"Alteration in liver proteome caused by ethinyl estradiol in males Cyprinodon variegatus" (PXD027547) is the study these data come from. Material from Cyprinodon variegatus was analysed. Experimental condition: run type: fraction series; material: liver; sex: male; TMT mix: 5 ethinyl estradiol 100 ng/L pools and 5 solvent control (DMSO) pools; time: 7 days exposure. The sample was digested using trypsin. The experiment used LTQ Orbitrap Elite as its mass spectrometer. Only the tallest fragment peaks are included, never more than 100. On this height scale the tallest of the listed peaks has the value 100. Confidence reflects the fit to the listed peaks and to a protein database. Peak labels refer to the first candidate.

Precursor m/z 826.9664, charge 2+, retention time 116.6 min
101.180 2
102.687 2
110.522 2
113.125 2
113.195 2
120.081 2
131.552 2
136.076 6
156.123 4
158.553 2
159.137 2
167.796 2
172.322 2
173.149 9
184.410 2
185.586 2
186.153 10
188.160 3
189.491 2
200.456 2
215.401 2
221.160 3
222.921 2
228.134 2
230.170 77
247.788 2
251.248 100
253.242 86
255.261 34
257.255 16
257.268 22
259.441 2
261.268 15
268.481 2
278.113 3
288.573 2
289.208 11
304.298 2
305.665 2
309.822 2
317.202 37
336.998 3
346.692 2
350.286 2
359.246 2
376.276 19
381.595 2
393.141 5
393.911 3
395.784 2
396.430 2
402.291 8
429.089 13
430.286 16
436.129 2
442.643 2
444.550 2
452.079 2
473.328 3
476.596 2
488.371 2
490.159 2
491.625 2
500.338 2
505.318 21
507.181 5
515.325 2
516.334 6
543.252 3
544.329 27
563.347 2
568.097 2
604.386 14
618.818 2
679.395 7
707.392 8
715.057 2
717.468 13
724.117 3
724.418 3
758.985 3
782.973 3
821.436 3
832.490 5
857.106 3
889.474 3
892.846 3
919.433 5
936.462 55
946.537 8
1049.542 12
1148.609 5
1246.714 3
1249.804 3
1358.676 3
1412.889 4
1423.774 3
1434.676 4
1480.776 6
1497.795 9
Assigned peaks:
- 376.276: y1+ +K[+229.1629]
- 505.318: y2+ +E
- 604.386: y3+ +V
- 717.468: y4+ +L
- 832.490: y5+ +D
- 946.537: y6+ +N
- 317.202: b1+ +[+229.1629]-S
- 430.286: b2+ +L
- 544.329: b3+ +N
- 707.392: b4+ +Y
- 821.436: b5+ +N
- 936.462: b6+ +D
- 1049.542: b7+ +L
- 1148.609: b8+ +V
- 359.246: y1-NH3+
- 919.433: b6-NH3+
- 289.208: a1+
- 402.291: a2+
- 516.334: a3+
- 679.395: a4+
- 393.141: YND internal
- 507.181: NYND internal
- 136.076: immonium Y
- 230.170: cleaved tag
Interpretation: [+229.1629]-SLNYNDLVEK[+229.1629]
Confidence in the match: confident
Formula: C68[13C]8H123N15[15N]2O23 | Mass error: -0.3 ppm | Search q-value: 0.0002 | Source protein: Apolipoprotein Bb, tandem duplicate 2 (A0A3Q2C8H7) | Organism: Cyprinodon variegatus | Stretches of unproven order: none